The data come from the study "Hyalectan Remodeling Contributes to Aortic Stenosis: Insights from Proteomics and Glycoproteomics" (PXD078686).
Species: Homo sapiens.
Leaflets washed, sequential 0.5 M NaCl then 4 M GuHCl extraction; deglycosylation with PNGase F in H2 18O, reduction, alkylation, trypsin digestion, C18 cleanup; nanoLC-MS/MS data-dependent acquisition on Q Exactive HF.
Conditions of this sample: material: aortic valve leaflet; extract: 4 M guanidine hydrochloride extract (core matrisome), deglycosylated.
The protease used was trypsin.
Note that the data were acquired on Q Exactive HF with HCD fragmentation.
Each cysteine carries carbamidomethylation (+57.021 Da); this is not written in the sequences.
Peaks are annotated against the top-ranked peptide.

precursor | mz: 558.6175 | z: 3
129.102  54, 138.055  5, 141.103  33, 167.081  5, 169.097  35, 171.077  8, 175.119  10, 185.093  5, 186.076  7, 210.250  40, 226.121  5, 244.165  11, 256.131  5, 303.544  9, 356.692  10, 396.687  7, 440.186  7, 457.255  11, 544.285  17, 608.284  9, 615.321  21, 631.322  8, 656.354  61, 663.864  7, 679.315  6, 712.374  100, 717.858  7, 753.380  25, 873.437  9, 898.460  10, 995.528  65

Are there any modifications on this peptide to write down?
No modification to report.

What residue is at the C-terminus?
Arginine (R).

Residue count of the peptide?
17 residues long.

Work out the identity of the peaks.
175.119 is y1, 457.255 is y4, 544.285 is y5, 615.321 is y6, 712.374 is y7, 356.692 is y7²⁺, 995.528 is y10, 717.858 is y14²⁺, 753.380 is y15²⁺, 169.097 is b2, 679.315 is b7, 141.103 is a2, 167.081 is internal-PS-H2O, 185.093 is internal-PS, 226.121 is internal-PQ, 256.131 is internal-PAS, 440.186 is internal-SSQH, 608.284 is internal-PASSQH

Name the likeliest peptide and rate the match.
{"APASSQHPSVPASPQGR": 0.99}

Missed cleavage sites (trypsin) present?
No site was missed.

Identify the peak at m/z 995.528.
m/z 995.528 is identified as y10, representing the last 10 residues (PSVPASPQGR), charge 1+.